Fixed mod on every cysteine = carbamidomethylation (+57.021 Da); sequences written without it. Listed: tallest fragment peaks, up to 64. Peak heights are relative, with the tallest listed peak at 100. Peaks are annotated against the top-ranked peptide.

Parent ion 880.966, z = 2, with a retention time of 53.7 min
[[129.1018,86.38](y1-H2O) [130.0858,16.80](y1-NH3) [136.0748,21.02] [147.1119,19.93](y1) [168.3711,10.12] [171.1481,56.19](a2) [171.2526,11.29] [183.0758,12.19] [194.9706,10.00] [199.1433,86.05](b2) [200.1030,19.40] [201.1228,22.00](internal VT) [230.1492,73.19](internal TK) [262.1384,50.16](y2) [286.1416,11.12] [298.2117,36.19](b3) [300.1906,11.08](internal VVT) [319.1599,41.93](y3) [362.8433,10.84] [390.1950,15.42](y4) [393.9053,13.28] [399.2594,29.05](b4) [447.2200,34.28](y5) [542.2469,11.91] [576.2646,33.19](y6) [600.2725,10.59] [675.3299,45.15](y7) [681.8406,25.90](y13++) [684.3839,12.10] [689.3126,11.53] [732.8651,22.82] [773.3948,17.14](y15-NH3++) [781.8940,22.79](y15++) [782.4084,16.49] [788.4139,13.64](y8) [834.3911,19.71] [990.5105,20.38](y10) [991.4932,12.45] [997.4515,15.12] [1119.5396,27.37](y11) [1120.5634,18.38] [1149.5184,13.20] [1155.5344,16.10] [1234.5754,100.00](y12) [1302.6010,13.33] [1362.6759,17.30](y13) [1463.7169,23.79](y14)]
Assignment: VVVTKDETTLVEGAGDK - 99%
Theoretical neutral mass: 1759.9204 Da
Precursor neutral mass: 1759.917 Da

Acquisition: Enzyme: trypsin. MS2 spectra: HCD, acquired on Q Exactive Plus.